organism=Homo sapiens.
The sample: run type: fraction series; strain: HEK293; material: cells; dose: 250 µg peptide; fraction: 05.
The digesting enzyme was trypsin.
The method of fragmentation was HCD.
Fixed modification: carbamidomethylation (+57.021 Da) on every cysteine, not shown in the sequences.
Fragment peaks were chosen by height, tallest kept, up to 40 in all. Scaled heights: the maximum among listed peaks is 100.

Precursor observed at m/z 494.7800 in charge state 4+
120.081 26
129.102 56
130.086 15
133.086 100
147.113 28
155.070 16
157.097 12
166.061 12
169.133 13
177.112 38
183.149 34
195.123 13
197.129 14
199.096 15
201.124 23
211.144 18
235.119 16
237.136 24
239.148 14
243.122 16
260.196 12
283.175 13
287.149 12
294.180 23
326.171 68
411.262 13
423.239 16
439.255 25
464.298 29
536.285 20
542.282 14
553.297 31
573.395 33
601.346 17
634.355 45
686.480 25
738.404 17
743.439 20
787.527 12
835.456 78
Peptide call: [Carbamyl]-LPLDINPVVHPHGHIFK
Conf.: fairly confident
Chemical formula: C93H142N26O22; Calculated mass: 1975.0792 Da; Share of listed intensity explained: 46%; Species: Homo sapiens
Fragment ions: immonium F at 120.08, a(1) at 129.10, y(1)-NH3 at 130.09, y(1) at 147.11, b(1) at 157.10, y(2) at 294.18, internal PLD at 326.17, y(11)^3 at 423.24, internal PLDI at 439.26, internal PHGHI at 542.28, internal PLDIN at 553.30, y(5) at 601.35, y(11)^2 at 634.36, y(6) at 738.40, y(7) at 835.46